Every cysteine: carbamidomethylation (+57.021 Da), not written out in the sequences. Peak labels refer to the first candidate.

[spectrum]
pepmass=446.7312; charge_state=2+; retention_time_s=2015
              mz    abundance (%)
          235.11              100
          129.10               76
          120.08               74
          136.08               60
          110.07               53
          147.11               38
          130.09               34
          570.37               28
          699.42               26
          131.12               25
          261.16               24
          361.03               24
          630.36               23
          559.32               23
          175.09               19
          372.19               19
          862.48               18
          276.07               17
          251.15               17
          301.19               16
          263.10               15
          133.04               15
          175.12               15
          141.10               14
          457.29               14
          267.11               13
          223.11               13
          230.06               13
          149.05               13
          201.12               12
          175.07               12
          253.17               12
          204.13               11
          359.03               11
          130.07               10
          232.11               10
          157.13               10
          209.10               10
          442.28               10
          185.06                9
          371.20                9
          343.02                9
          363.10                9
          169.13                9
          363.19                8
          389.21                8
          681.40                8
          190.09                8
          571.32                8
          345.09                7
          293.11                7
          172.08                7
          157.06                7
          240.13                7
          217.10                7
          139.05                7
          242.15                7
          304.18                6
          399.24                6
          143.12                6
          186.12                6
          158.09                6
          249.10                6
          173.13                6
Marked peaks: 147.11 is y1+, 204.13 is y2+, 261.16 is y3+, 389.21 is y4+, 559.32 is y6+, 630.36 is y7+, 263.10 is b2+, 129.10 is y1-H2O+, 130.09 is y1-NH3+, 186.12 is y2-H2O+, 371.20 is y4-H2O+, 372.19 is y4-NH3+, 235.11 is a2+, 242.15 is AGI internal, 120.08 is imm(F)
Best candidate: DFAGIQGGK
Posterior probability: 99%
Precursor mass error: +3.2 ppm | Intensity explained: 41% | Protein: Specifically androgen-regulated gene protein (Sarg, Q8BI29) | Position in protein: 543-551 | Measured neutral mass: 891.448 Da
Likely interfering peptide: LCDSYEIRPGK, 3+, precursor 446.56. Ions: 301.19 is y3+, 457.29 is y4+, 570.37 is y5+, 699.42 is y6+, 862.48 is y7+

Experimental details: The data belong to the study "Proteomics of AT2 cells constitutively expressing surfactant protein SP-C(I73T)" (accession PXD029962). The sample derives from Mus musculus. Recorded for this sample: strain: C57BL/6J; material: isolated lung alveolar type 2 cells; genotype: Sftpc I73T knock-in with Emc3 deletion in AT2 cells (I73T/CreERT;Emc3 flox/flox). Cleaved with trypsin. The peptide ions were fragmented by HCD; the mass spectrometer was Q Exactive HF.